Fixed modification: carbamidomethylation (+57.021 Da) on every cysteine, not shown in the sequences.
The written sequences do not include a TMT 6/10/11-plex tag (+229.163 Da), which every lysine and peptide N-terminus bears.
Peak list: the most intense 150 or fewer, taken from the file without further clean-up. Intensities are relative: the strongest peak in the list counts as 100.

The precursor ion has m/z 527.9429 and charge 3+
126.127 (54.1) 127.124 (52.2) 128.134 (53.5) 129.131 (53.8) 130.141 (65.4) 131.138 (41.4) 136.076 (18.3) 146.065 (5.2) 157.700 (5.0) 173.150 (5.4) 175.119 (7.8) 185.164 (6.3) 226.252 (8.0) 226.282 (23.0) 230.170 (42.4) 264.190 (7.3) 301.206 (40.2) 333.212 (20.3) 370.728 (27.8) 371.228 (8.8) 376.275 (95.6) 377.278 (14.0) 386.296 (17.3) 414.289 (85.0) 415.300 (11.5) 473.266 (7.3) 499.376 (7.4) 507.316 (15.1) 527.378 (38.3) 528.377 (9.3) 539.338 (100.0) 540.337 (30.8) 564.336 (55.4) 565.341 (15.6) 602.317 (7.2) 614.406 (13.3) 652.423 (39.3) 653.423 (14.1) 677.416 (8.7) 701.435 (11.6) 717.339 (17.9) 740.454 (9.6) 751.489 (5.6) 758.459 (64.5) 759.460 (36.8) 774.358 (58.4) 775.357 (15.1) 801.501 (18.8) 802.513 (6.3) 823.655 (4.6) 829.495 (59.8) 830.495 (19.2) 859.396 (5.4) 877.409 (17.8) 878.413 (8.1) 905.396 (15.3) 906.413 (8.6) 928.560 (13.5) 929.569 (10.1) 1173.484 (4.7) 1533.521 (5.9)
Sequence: GWEDGMLGMK
Confidence: very high
PTMs: only the fixed ones
Calculated mass: 1580.8097 Da
Mass error: -1.8 ppm
Matched intensity: 46%
Backbone bonds with an ion: 8 of 9
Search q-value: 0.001
From protein: FK506-binding protein 15 (FKBP15, Q5T1M5)
Protein's organism: Homo sapiens
Order taken from the database: G1-W2
Peak assignments: 376.275 -> y1, 130.141 -> tag reporter, 774.358 -> b5, 564.336 -> y3, 126.127 -> tag reporter, 129.131 -> tag reporter, 128.134 -> tag reporter, 127.124 -> tag reporter, 230.170 -> cleaved tag, 131.138 -> tag reporter, 717.339 -> b4, 877.409 -> a6, 565.341 -> y3 iso1, 905.396 -> b6, 507.316 -> y2, 775.357 -> b5 iso1, 377.278 -> y1 iso1, 677.416 -> y4, 878.413 -> a6 iso1, 473.266 -> b2, 602.317 -> b3

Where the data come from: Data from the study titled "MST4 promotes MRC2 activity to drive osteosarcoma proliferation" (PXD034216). The sample was prepared from Homo sapiens. Sample details: strain: SaOS-2; material: osteosarcoma cells; tmt mix: MST4 overexpression and empty vector control, three replicates each. The protein sample was treated with trypsin for digestion. Run on Orbitrap Fusion, fragmented with HCD.